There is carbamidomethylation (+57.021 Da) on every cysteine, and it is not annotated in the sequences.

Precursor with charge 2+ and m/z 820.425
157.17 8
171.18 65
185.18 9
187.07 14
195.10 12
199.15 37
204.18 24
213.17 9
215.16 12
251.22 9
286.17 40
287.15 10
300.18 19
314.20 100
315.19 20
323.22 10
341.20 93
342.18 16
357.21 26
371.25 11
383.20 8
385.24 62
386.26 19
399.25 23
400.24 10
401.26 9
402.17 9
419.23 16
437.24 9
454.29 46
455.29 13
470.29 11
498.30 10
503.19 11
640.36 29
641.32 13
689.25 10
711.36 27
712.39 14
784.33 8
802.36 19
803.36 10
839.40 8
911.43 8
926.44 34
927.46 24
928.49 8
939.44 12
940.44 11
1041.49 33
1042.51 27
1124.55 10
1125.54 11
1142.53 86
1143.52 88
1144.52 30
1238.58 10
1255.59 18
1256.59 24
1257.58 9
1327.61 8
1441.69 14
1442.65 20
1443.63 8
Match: VVDAITDSQAWLHGK (firm, 99%)
PTMs: none | Calculated mass: 1638.8366 Da | Cleavages seen: 12 of 14 | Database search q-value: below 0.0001 | Taxon: Trichodesmium erythraeum | Neutral mass: 1638.835 Da | Order not fixed by the main ion series: G14-K15
Assigned peaks: 171.18 = a(2), 187.07 = y(2)-NH3, 199.15 = b(2), 204.18 = y(2), 286.17 = a(3), 314.20 = b(3), 323.22 = y(3)-H2O, 341.20 = y(3), 357.21 = a(4), 385.24 = b(4), 386.26 = b(4) iso1, 437.24 = y(4)-NH3, 454.29 = y(4), 455.29 = y(4) iso1, 470.29 = a(5), 498.30 = b(5), 640.36 = y(5), 641.32 = y(5) iso1, 711.36 = y(6), 712.39 = y(6) iso1, 784.33 = b(8)-NH3, 839.40 = y(7), 911.43 = b(9)-H2O, 926.44 = y(8), 927.46 = y(8) iso1, 1041.49 = y(9), 1042.51 = y(9) iso1, 1124.55 = y(10)-H2O, 1125.54 = y(10)-NH3, 1142.53 = y(10), 1238.58 = y(11)-NH3, 1255.59 = y(11), 1441.69 = y(13)

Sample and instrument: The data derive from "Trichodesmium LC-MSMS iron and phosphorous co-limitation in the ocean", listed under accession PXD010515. The origin of the sample is Trichodesmium erythraeum IMS101. Experimental condition: strain: IMS101. Proteins were proteolysed with trypsin. Mass spectrometer: Orbitrap Fusion. MS2 resolution: low (0.5 m/z tolerance).